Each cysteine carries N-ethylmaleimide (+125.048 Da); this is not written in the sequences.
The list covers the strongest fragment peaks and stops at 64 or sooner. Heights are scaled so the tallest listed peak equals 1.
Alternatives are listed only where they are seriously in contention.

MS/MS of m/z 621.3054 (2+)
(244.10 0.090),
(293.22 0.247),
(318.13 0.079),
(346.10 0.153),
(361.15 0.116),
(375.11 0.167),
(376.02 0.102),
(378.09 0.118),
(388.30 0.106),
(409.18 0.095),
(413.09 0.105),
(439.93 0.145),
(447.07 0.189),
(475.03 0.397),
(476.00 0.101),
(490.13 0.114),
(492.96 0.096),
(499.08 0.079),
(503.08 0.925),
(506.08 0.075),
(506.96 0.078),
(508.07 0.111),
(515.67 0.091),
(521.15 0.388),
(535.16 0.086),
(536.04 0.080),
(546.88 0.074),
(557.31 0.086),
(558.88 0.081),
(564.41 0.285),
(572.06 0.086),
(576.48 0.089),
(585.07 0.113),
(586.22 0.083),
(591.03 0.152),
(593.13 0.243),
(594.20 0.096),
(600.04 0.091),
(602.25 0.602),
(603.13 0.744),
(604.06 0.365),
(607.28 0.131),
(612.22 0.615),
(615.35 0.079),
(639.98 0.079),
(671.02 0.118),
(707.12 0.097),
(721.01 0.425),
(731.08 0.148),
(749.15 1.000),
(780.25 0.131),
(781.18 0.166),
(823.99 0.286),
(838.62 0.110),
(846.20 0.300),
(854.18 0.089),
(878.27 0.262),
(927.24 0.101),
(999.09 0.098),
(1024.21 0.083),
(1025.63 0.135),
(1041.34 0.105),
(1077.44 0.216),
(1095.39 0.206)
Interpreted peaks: 388.30 = y3; 503.08 = y4; 602.25 = y5; 749.15 = y6; 375.11 = y6++; 878.27 = y7; 1041.34 = y8; 521.15 = y8++; 492.96 = b4; 639.98 = b5; 854.18 = b7; 1095.39 = b9; 346.10 = b3-H2O; 475.03 = b4-H2O; 1077.44 = b9-H2O; 612.22 = parent-H2O++; 476.00 = b4-H2O isotope
Top candidate: EAYEFVDQLK
Confidence: firm
Other contenders: none close
Modified residues: none; Molecular formula: C57H84N12O19; Precursor error: -1.1 ppm; Share of listed intensity explained: 44%; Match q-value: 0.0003; Measured neutral mass: 1240.596 Da; Order not shown by the fragments: E1-A2, Q8-L9

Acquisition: Cleavage enzyme: trypsin. These are CID spectra acquired on Orbitrap Fusion Lumos. Fragments were measured at unit resolution, so match them within 0.5 m/z.